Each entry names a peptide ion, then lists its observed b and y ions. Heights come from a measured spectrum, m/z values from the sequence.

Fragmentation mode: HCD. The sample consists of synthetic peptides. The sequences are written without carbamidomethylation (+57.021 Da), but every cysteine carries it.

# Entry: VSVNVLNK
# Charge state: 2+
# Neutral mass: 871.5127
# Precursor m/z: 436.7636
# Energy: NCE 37
147.113 [26](y1) 187.108 [64](b2) 261.156 [100](y2) 374.240 [68](y3) 400.219 [46](b4) 473.308 [26](y4)
587.351 [37](y5) 686.420 [19](y6) 773.452 [31](y7)

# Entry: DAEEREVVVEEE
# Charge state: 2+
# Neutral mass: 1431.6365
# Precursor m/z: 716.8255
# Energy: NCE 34
148.060 [83](y1) 187.071 [7](b2) 277.103 [23](y2) 316.114 [3](b3) 365.654 [4](b6 2+) 406.146 [10](y3)
415.188 [7](b7 2+) 464.722 [6](b8 2+) 505.214 [4](y4) 514.256 [3](b9 2+) 601.258 [7](b5) 643.299 [3](b11 2+)
730.300 [19](b6) 829.369 [46](b7) 928.437 [100](b8) 988.495 [1](y8) 1027.505 [62](b9) 1117.537 [3](y9)
1156.548 [43](b10) 1285.591 [6](b11)

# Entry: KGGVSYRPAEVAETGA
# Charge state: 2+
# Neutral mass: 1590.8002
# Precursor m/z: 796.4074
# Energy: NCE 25
248.124 [14](y3) 608.328 [29](b12 2+) 672.849 [100](b13 2+) 723.373 [100](b14 2+) 751.884 [43](b15 2+)

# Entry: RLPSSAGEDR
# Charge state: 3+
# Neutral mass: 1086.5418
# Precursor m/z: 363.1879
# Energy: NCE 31
175.119 [44](y1) 238.609 [2](y4 2+) 270.192 [68](b2) 274.127 [2](y5 2+) 290.146 [44](y2) 367.245 [1](b3)
419.188 [15](y3) 454.277 [17](b4) 466.228 [1](y9 2+) 476.210 [100](y4) 541.309 [30](b5) 547.247 [29](y5)
612.346 [2](b6) 634.279 [11](y6) 721.311 [3](y7)

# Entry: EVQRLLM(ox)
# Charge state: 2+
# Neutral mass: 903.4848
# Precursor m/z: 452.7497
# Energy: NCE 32
166.053 [100](y1) 279.137 [19](y2) 513.278 [14](b4) 548.323 [28](y4) 626.362 [17](b5) 676.381 [71](y5)
739.446 [10](b6)

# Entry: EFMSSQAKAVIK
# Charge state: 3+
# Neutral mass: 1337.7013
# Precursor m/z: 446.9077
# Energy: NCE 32
147.113 [37](y1) 260.197 [16](y2) 277.118 [5](b2) 359.265 [4](y3) 379.250 [6](y7 2+) 422.766 [37](y8 2+)
430.302 [12](y4) 466.282 [100](y9 2+) 531.802 [30](y10 2+) 558.397 [12](y5) 605.337 [2](y11 2+) 629.434 [32](y6)
757.493 [11](y7) 844.525 [10](y8) 931.557 [11](y9)

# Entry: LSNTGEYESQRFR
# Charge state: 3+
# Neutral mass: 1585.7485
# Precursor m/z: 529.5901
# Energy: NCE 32
175.119 [7](y1) 201.123 [13](b2) 322.187 [2](y2) 347.193 [3](y5 2+) 411.714 [2](y6 2+) 493.246 [13](y7 2+)
557.767 [5](y8 2+) 586.278 [40](y9 2+) 636.802 [34](y10 2+) 693.379 [3](y5) 693.823 [72](y11 2+) 737.339 [100](y12 2+)

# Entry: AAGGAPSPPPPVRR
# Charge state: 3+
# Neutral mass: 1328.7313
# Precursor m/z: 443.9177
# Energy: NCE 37
143.081 [29](b2) 175.119 [28](y1) 200.103 [6](b3) 257.124 [23](b4) 264.174 [4](y4 2+) 312.701 [40](y5 2+)
328.162 [3](b5) 361.227 [68](y6 2+) 409.753 [100](y7 2+) 453.269 [27](y8 2+) 501.796 [26](y9 2+) 527.341 [10](y4)
537.314 [4](y10 2+) 565.825 [5](y11 2+) 594.336 [30](y12 2+) 624.394 [37](y5) 629.854 [6](y13 2+) 721.447 [33](y6)
818.500 [12](y7) 905.532 [6](y8) 1002.584 [2](y9)

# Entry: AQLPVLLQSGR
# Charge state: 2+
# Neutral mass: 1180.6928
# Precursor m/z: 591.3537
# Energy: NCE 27
200.103 [93](b2) 313.187 [27](b3) 319.172 [3](y3) 435.264 [44](y8 2+) 447.231 [7](y4) 491.806 [23](y9 2+)
509.308 [1](b5) 560.315 [10](y5) 622.392 [2](b6) 673.399 [11](y6) 772.468 [5](y7) 869.520 [100](y8)
982.604 [17](y9)

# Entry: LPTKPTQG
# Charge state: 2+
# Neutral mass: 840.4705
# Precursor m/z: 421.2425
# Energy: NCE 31
204.098 [10](y2) 211.144 [10](b2) 305.146 [6](y3) 364.701 [100](y7 2+) 402.198 [65](y4) 530.293 [17](y5)
631.341 [39](y6) 728.394 [31](y7)

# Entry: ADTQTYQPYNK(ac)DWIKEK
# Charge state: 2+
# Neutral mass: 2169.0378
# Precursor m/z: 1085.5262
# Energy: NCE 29
147.113 [2](y1) 187.071 [7](b2) 276.155 [9](y2) 288.119 [6](b3) 404.250 [25](y3) 416.178 [10](b4)
517.225 [27](b5) 517.334 [10](y4) 680.289 [14](b6) 681.856 [7](y10 2+) 703.414 [26](y5) 808.347 [13](b7)
818.441 [13](y6) 827.417 [2](y12 2+) 877.941 [2](y13 2+) 988.546 [8](y7) 992.494 [8](y15 2+) 1102.589 [9](y8)
1265.652 [5](y9) 1362.705 [100](y10) 1490.764 [10](y11) 1653.827 [10](y12) 1754.875 [5](y13)

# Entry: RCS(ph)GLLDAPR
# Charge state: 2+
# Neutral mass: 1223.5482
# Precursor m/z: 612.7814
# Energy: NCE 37
175.119 [28](y1) 272.172 [13](y2) 317.139 [8](b2) 343.209 [100](y3) 458.236 [5](y4) 571.320 [5](y5)
654.243 [5](b5) 684.404 [2](y6) 741.425 [17](y7) 882.354 [8](b7)